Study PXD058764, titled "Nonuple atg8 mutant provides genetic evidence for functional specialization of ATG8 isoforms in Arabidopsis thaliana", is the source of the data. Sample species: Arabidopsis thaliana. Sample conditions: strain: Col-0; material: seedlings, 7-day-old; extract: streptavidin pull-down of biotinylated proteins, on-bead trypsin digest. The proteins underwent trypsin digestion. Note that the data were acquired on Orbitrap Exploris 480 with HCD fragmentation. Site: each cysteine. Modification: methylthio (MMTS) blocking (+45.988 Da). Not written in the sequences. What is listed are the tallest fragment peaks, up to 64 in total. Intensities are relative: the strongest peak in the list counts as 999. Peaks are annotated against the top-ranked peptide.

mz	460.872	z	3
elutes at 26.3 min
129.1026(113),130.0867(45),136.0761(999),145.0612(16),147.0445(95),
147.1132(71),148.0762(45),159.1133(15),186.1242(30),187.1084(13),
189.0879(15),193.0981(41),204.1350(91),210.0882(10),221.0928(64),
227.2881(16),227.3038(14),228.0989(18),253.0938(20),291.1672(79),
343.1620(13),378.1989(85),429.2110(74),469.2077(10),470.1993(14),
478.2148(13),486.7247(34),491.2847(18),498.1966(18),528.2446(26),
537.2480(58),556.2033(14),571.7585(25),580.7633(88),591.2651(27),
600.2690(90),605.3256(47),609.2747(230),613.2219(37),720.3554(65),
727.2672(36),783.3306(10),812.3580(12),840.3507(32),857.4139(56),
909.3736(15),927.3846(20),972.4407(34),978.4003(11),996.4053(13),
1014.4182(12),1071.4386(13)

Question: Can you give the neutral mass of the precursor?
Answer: Mass (neutral) 1379.594 Da, computed as (m/z − 1.00728) × 3.

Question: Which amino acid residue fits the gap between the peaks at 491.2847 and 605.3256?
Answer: For a gap of 114.0409, the match is asparagine (N), with residue mass 114.0429.

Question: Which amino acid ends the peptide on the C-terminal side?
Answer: Residue: lysine (K).

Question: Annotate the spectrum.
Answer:
y_1	147.1132
y_2	204.1350
y_3	291.1672
y_4	378.1989
y_5	491.2847
y_6	605.3256
y_7	720.3554
y_8	857.4139
y_8²⁺	429.2110
y_9	972.4407
y_9²⁺	486.7247
y_10²⁺	537.2480
y_11²⁺	580.7633
y_12²⁺	609.2747
b_2	221.0928
y_1-H2O	129.1026
y_1-NH3	130.0867
y_2-H2O	186.1242
y_2-NH3	187.1084
y_9-NH3²⁺	478.2148
y_10-H2O²⁺	528.2446
y_11-H2O²⁺	571.7585
y_12-H2O²⁺	600.2690
a_2	193.0981
int GS	145.0612
int ST	189.0879
int DH	253.0938
int DNL	343.1620
immonium Y	136.0761

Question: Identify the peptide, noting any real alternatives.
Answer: YGSTDHDNLSSGK, probability 0.99

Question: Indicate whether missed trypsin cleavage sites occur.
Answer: No missed cleavages.

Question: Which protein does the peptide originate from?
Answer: Clathrin interactor EPSIN 1 (EPSIN1, Q8VY07), residues 232 to 244; number of other genes with the same peptide: 3.

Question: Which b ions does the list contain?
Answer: b2.